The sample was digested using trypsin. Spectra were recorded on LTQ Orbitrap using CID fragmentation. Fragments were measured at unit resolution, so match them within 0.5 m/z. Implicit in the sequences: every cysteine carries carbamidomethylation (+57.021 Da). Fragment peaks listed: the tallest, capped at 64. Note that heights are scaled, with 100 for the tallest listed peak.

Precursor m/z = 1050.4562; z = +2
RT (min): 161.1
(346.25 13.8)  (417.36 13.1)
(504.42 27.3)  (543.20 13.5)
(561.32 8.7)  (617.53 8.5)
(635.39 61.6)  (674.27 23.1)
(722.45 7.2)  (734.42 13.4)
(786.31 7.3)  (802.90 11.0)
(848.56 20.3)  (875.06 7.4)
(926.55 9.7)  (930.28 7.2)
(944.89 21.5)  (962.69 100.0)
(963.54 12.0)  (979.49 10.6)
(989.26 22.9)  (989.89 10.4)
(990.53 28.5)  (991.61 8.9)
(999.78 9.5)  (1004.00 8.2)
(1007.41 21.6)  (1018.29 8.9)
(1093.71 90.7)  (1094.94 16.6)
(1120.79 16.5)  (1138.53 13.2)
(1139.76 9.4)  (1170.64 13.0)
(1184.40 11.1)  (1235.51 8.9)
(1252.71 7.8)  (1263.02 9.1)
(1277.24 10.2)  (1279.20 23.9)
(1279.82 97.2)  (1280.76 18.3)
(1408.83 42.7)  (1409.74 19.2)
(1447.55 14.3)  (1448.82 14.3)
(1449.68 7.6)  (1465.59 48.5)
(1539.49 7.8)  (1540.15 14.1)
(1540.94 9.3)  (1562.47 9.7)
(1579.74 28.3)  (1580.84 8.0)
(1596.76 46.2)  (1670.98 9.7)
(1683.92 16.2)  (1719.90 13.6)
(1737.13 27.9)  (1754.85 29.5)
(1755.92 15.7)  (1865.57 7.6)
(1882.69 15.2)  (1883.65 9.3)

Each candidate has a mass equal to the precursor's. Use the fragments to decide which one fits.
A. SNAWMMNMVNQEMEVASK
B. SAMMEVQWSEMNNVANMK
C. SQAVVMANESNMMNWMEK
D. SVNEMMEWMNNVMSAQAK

Select D (SVNEMMEWMNNVMSAQAK). Matching b and y ions: 1 for A, 2 for B, 4 for C and 21 for D.

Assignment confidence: 0.99
Matched peaks: 346.25 (y(3)), 417.36 (y(4)), 504.42 (y(5)), 635.39 (y(6)), 734.42 (y(7)), 848.56 (y(8)), 962.69 (y(9)), 1093.71 (y(10)), 1279.82 (y(11)), 1408.83 (y(12)), 1670.98 (y(14)), 561.32 (b(5)), 1007.41 (b(8)), 1138.53 (b(9)), 1252.71 (b(10)), 1465.59 (b(12)), 1596.76 (b(13)), 1683.92 (b(14)), 1754.85 (b(15)), 1882.69 (b(16)), 543.20 (b(5)-H2O), 674.27 (b(6)-H2O), 990.53 (b(8)-NH3), 1235.51 (b(10)-NH3), 1448.82 (b(12)-NH3), 1579.74 (b(13)-NH3), 979.49 (a(8)), 963.54 (y(9)+i), 991.61 (b(8)-NH3+i), 1280.76 (y(11)+i), 1409.74 (y(12)+i), 1449.68 (b(12)-NH3+i), 1580.84 (b(13)-NH3+i), 1755.92 (b(15)+i), 1883.65 (b(16)+i)